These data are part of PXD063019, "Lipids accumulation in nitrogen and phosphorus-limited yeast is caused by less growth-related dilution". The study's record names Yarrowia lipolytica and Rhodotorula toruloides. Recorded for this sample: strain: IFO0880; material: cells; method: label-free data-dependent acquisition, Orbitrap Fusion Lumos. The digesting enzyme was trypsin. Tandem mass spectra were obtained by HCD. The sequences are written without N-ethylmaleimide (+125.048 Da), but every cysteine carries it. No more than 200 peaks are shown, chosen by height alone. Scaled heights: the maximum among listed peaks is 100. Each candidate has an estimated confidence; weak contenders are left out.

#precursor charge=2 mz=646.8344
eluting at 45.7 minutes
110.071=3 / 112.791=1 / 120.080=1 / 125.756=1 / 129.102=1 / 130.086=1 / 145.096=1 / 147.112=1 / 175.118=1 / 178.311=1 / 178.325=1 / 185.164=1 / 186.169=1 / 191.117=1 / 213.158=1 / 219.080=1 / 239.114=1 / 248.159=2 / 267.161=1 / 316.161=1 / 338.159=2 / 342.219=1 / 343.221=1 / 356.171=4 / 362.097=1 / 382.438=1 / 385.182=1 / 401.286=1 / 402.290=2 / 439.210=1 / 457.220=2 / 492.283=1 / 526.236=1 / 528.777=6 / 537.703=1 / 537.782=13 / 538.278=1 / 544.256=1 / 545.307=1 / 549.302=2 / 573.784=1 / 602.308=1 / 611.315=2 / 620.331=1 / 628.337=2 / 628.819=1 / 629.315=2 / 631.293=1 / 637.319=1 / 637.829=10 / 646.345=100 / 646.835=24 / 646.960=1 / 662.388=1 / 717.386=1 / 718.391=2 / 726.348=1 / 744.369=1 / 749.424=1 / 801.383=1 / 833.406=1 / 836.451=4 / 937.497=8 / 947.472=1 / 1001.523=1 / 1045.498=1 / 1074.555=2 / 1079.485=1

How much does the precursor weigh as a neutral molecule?
Multiplying (m/z − 1.00728) by 2 gives a neutral mass of 1291.654 Da.

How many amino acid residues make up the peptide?
The peptide has 12 residues.

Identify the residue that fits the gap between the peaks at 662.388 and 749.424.
Peak-to-peak difference 87.036; matches serine (S), residue mass 87.032.

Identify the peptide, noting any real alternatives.
AFHTSSLGPFTK
Probability: 99%
Lower-ranked matches: none in contention

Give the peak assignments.
Imm-H 110.071; Imm-F 120.080; y1-H2O 129.102; y1-NH3 130.086; y1 147.112; a2 191.117; internal-HT 239.114; y2 248.159; b3-H2O 338.159; b3 356.171; b4-H2O 439.210; b4 457.220; y4 492.283; b5-H2O 526.236; y10-H2O(2+) 528.777; y10(2+) 537.782; b5 544.256; y5 549.302; b11(2+) 573.784; y11-H2O(2+) 602.308; y11(2+) 611.315; b6 631.293; precursor-H2O(2+) 637.829; precursor(2+) 646.835; y6 662.388; b7-H2O 726.348; b7 744.369; y7 749.424; b8 801.383; y8 836.451; y9 937.497; b10 1045.498; y10 1074.555

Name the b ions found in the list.
b3, b4, b5, b6, b7, b8, b10 and b11.

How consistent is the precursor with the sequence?
The error is -1.4 ppm relative to the theoretical m/z of 646.8353.